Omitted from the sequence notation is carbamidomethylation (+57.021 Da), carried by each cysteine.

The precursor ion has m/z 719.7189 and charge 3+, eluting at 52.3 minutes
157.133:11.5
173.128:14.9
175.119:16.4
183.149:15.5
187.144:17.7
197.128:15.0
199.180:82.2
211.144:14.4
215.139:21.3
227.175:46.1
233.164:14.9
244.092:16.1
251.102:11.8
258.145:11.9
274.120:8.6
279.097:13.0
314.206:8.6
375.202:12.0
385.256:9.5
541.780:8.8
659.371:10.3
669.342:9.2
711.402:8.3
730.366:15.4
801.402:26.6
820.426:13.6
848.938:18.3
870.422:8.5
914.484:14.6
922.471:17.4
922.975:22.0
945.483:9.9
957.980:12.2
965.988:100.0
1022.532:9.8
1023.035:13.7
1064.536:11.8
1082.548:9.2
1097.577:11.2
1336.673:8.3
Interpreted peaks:
175.119	y1+
385.256	y3+
730.366	y6+
801.402	y7+
914.484	y8+
820.426	y14++
848.938	y15++
922.471	y16++
965.988	y17++
1022.532	y18++
227.175	b2+
314.206	b3+
199.180	a2+
183.149	internal PI-CO
211.144	internal PI
375.202	internal NFL
922.975	y16++ isotope
1023.035	y18++ isotope
Suggested sequence: IISFGPRPNNFLACNAPIR
Estimated confidence: 0.99
Close rivals: n/a
Modified residues: only the fixed ones
Elemental formula: C97H153N29O25S
Calculated monoisotopic mass: 2156.1313 Da
Error: +1.6 ppm
Share of listed intensity explained: 63%
Residues whose order the peaks leave open: P6-F11, C14-A16, P17-I18

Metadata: Proteins were cut into peptides with trypsin. The mass spectrometer used for acquisition was Q Exactive HF.